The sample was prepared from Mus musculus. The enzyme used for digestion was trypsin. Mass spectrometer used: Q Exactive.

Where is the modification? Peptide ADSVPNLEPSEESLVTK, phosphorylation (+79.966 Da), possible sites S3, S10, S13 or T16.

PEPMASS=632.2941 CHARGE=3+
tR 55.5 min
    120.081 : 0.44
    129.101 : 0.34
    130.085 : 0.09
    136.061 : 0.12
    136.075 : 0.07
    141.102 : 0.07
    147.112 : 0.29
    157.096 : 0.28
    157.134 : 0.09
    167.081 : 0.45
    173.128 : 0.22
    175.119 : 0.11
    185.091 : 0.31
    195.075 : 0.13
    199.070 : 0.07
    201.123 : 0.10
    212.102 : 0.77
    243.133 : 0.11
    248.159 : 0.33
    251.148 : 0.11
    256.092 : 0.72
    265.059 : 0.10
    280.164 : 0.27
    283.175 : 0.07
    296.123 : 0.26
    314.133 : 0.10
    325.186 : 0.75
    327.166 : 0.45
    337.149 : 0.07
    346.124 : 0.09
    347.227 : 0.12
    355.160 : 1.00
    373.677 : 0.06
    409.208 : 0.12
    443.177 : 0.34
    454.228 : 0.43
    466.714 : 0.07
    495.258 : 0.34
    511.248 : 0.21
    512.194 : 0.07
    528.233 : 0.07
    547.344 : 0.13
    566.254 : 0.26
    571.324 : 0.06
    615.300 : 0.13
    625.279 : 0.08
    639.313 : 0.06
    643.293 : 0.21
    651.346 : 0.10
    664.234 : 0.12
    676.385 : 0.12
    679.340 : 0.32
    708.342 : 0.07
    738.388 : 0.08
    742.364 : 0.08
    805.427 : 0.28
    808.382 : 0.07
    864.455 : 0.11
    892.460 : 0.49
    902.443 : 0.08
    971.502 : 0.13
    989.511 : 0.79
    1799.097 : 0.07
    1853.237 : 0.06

What is seen for y9^2 at 495.258, y8 at 892.460 and y9 at 989.511 fits S3 and does not fit S10. A fit to y9^2 at 495.258, y8 at 892.460 and y9 at 989.511 is obtained with S3 and not with S13. y9^2 at 495.258, y8 at 892.460 and y9 at 989.511: consistent with S3, not with T16. The position is S3, as in ADS(ph)VPNLEPSEESLVTK.

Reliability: 0.99
Identified fragments: 129.101 = y1-H2O; 130.085 = y1-NH3; 147.112 = y1; 248.159 = y2; 256.092 = b3-H3PO4; 296.123 = EPS-H2O internal; 314.133 = EPS internal; 325.186 = PNL internal; 346.124 = SEE internal; 347.227 = y3; 355.160 = b4-H3PO4; 443.177 = EPSE internal; 454.228 = PNLE internal; 495.258 = y9^2; 547.344 = y5; 566.254 = b6-H3PO4; 643.293 = PSEESL internal; 664.234 = b6; 676.385 = y6; 679.340 = b7-H3PO4; 805.427 = y7; 808.382 = b8-H3PO4; 892.460 = y8; 971.502 = y9-H2O; 989.511 = y9